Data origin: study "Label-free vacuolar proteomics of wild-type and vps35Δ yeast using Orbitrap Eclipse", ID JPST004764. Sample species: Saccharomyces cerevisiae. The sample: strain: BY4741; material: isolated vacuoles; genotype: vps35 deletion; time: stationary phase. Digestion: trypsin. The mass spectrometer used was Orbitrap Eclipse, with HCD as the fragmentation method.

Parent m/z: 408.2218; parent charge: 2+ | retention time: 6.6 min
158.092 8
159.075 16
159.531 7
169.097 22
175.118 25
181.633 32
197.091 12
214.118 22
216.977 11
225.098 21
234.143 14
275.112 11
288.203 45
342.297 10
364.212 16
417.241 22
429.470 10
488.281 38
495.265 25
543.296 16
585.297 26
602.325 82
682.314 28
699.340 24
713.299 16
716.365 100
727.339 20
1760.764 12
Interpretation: VNNAELR - 0.99
Mods: none; Molecular formula: C33H58N12O12; Species: Saccharomyces cerevisiae
Fragment annotation: y1 at 175.118, y2 at 288.203, y3 at 417.241, y4 at 488.281, y5 at 602.325, y6 at 716.365, b2 at 214.118, y1-NH3 at 158.092, y5-NH3 at 585.297, y6-NH3 at 699.340, b2-NH3 at 197.091